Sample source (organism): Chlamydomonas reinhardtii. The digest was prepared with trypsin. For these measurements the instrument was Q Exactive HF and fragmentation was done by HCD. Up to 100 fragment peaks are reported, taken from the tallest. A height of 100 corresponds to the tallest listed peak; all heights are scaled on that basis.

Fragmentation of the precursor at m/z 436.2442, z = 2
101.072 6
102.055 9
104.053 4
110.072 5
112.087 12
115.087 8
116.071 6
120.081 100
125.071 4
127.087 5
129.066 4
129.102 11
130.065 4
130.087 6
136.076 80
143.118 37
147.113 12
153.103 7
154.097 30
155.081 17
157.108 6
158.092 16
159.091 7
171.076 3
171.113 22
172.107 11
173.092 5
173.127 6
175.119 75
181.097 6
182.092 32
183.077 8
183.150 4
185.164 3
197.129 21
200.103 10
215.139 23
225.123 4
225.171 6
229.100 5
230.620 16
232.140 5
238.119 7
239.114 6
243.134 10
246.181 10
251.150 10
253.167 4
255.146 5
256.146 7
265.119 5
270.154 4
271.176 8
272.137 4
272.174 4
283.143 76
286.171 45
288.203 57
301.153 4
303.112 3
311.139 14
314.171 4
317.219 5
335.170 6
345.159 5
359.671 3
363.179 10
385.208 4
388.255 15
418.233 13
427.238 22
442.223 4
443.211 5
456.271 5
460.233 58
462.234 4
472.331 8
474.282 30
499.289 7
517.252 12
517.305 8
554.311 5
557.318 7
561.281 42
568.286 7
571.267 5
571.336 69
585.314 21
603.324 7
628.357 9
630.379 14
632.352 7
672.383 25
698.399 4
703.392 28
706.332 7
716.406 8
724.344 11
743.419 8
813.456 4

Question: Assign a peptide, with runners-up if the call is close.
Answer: QATPWLR
Match probability: 99%
Lower-ranked matches: -

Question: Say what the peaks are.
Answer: 175.119 -> y(1); 288.203 -> y(2); 474.282 -> y(3); 571.336 -> y(4); 286.171 -> y(4)++; 672.383 -> y(5); 743.419 -> y(6); 200.103 -> b(2); 301.153 -> b(3); 157.108 -> y(1)-H2O; 158.092 -> y(1)-NH3; 271.176 -> y(2)-NH3; 456.271 -> y(3)-H2O; 554.311 -> y(4)-NH3; 182.092 -> b(2)-H2O; 183.077 -> b(2)-NH3; 283.143 -> b(3)-H2O; 101.072 -> a(1); 172.107 -> a(2); 427.238 -> precursor-H2O++; 112.087 -> imm R-NH3; 159.091 -> imm W

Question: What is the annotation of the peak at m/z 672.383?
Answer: You are looking at y(5) at m/z 672.383, which corresponds to the last 5 residues (TPWLR), charge 1+.

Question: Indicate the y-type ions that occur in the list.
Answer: y1, y2, y3, y4, y5 and y6.

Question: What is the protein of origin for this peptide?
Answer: Uncharacterized protein (CHLRE_09g392867v5, A0A2K3DCH9), residues 3179 to 3185 (shared; other genes: 1).